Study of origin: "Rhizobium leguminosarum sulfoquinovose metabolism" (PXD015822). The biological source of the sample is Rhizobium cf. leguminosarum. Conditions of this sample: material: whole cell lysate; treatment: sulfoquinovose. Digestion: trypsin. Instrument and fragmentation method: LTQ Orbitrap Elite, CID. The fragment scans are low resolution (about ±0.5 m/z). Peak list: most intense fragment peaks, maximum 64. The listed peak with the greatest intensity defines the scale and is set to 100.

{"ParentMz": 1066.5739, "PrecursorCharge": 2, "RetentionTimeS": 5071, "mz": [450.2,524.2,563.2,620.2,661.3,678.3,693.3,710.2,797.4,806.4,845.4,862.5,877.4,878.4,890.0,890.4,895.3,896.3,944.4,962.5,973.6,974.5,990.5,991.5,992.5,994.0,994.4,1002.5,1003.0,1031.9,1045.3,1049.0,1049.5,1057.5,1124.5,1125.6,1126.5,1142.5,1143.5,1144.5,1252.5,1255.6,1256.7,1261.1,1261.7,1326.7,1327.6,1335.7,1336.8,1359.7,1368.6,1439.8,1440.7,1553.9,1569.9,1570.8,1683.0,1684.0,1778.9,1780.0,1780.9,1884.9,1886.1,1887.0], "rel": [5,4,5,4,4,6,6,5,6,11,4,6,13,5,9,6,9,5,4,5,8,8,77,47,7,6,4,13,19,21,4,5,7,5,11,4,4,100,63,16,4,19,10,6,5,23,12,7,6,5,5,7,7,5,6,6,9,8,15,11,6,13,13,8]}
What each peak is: y4 = 450.2, y5 +L = 563.2, y6 +F = 710.2, y7 +S = 797.4, y8 +F = 944.4, y10 +PT = 1142.5, y11 +I = 1255.6, y12 +A = 1326.7, y13 +L = 1439.8, y14 +N = 1553.9, y16 +PQ = 1778.9, y16++ = 890.0, y19++ +GPA = 1003.0, b8 = 806.4, b9 +A = 877.4, b10 +I = 990.5, b13 +PTF = 1335.7, b15 +SF = 1569.9, b16 +L = 1683.0, b18 +SD = 1884.9, y10-H2O = 1124.5, b10-NH3 = 973.6, a10 = 962.5, precursor-H2O++ = 1057.5, b9 M+1 = 878.4, b10 M+1 = 991.5, y10 M+1 = 1143.5, y11 M+1 = 1256.7, y12 M+1 = 1327.6, b13 M+1 = 1336.8, y13 M+1 = 1440.7, b15 M+1 = 1570.8, b16 M+1 = 1684.0, y16 M+1 = 1780.0, b18 M+1 = 1886.1
Rank 1: KGPAPQNLAIPTFSFLSDTK, 0.80 / KGPAPQNLAIPTFSFISDTK, 0.15